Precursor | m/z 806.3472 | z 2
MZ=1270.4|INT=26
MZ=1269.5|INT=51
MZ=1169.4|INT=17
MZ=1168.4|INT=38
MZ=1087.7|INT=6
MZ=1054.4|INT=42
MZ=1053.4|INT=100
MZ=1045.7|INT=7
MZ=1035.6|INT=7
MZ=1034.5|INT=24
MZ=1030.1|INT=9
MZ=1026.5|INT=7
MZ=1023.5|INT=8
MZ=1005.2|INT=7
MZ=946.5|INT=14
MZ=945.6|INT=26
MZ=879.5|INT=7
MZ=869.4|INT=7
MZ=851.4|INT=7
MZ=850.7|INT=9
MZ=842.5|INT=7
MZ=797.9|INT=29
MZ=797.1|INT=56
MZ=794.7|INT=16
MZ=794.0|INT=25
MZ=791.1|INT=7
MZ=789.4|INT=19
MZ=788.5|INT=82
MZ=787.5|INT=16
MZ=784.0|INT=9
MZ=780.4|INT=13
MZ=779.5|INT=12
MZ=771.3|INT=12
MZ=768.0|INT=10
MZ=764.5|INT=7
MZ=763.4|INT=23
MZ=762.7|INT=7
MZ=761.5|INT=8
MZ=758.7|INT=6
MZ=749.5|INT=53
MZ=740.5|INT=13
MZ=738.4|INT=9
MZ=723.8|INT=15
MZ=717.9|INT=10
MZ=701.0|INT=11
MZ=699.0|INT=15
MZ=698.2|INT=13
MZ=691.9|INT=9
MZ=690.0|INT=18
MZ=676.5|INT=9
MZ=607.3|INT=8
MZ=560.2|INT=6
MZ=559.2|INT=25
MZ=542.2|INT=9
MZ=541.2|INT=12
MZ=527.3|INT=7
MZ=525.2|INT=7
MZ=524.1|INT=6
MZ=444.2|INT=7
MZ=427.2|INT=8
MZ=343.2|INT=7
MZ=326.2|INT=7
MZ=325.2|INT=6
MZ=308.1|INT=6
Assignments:
325.2  b3-H2O
326.2  b3-NH3
343.2  b3
427.2  b4-NH3
444.2  b4
527.3  y9(2+)
541.2  b5-H2O
559.2  b5
560.2  b5 13C
607.3  y5
701.0  y12(2+)
738.4  y6
749.5  y13(2+)
797.1  p-H2O(2+)
851.4  y7-H2O
869.4  y7
1005.2  b9
1053.4  y9
1054.4  y9 13C
1168.4  y10
1169.4  y10 13C
1269.5  y11
1270.4  y11 13C
Leading candidate: NPMTDPSMMTDMLK
Reliability: secure, 99%
Modifications: none; Elemental formula: C65H110N16O23S4; Intensity explained: 48%; Cleavages seen: 8 of 13; Organism: Magallana gigas; Residues whose order the peaks leave open: P6-S7, T10-K14

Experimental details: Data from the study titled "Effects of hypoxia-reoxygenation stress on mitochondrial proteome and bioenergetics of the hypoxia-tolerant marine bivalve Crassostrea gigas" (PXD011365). Organism of origin: Magallana gigas. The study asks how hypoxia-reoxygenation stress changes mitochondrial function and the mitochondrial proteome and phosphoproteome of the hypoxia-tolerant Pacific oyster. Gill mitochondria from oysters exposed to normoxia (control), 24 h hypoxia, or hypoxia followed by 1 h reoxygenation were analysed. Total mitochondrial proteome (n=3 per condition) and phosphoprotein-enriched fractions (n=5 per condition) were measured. Experimental condition: material: gill mitochondria; extract: phosphoprotein-enriched mitochondrial proteins. Enzyme: trypsin. Fragment tolerance: 0.5 m/z.